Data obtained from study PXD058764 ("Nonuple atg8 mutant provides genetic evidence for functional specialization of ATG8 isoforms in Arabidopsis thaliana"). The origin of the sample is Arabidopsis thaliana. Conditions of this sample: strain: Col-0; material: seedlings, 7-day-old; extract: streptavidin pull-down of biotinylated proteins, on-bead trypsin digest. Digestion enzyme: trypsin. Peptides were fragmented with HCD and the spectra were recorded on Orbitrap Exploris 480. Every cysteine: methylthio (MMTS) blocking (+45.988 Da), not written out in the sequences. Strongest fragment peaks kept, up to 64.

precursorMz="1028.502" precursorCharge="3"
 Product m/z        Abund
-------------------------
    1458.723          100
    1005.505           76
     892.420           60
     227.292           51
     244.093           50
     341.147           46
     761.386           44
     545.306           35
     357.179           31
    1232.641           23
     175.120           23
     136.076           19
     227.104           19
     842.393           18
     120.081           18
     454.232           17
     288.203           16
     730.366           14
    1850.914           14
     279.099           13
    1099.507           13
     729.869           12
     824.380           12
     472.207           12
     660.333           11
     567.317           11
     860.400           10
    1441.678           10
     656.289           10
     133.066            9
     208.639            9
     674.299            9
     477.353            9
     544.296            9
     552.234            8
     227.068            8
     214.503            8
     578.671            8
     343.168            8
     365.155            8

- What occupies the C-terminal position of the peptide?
  Residue: arginine (R).

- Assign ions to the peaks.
  175.120 -> y1, 288.203 -> y2, 545.306 -> y4, 660.333 -> y5, 761.386 -> y6, 892.420 -> y7, 1005.505 -> y8, 1232.641 -> y10, 1458.723 -> y12, 729.869 -> y12^2+, 244.093 -> b2, 357.179 -> b3, 472.207 -> b4, 674.299 -> b6, 860.400 -> b8, 227.068 -> b2-17, 656.289 -> b6-18, 842.393 -> b8-18, 227.104 -> internal PE, 279.099 -> internal YD, 341.147 -> internal PEN, 454.232 -> internal LPEN, 567.317 -> internal PENIL, 136.076 -> immonium Y, 730.366 -> y12^2+ isotope

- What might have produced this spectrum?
  DQLDTTSVTSSVYDLPENILMTDQEIR (0.90)

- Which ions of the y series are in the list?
  y1, y2, y4, y5, y6, y7, y8, y10 and y12.

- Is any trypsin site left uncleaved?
  None.